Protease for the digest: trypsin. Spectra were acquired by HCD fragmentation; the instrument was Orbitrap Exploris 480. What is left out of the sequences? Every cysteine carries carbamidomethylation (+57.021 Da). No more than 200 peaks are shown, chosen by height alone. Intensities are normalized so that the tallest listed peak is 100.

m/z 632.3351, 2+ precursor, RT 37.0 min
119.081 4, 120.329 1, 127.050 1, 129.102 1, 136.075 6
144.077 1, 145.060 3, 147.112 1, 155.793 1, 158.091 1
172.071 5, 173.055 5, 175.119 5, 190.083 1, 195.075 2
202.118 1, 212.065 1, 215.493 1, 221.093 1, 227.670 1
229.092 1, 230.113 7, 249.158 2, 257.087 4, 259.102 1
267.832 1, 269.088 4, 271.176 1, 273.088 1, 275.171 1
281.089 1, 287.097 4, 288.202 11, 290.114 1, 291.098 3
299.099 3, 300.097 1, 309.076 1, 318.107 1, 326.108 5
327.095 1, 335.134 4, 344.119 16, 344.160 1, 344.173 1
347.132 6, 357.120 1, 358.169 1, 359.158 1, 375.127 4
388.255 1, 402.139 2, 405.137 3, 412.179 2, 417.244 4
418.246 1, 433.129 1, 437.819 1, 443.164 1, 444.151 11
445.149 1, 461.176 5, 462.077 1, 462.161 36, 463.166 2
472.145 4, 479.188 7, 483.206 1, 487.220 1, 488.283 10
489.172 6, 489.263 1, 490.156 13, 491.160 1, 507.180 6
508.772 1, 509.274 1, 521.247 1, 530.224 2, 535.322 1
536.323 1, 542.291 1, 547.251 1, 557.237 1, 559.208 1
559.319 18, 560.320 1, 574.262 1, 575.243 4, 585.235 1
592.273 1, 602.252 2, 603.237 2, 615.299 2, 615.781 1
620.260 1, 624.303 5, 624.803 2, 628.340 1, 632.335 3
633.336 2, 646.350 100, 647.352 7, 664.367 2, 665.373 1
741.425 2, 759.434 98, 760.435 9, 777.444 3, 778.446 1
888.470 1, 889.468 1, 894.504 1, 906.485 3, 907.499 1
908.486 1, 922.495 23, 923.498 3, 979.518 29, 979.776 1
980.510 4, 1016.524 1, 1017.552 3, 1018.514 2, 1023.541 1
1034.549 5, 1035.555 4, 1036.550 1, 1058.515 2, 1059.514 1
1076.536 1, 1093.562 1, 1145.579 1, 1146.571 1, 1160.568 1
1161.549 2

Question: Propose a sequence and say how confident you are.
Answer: TQQEIEFLQK, 98%

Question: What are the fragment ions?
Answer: 646.350 = y5-H2O, 759.434 = y6-H2O, 760.435 = y6-H2O 13C, 647.352 = y5-H2O 13C, 230.113 = b2, 1034.549 = y8, 1035.555 = y8 13C, 632.335 = precursor++, 906.485 = y7, 777.444 = y6, 664.367 = y5, 358.169 = b3, 535.322 = y4, 509.274 = y8-NH3++, 388.255 = y3, 129.102 = y1-H2O, 1036.550 = y8 13C2, 665.373 = y5 13C, 888.470 = y7-H2O, 487.220 = b4, 1016.524 = y8-H2O, 778.446 = y6 13C, 889.468 = y7-H2O 13C, 1145.579 = y9-NH3, 147.112 = y1, 508.772 = y8-H2O++, 275.171 = y2, 536.323 = y4 13C, 202.118 = a2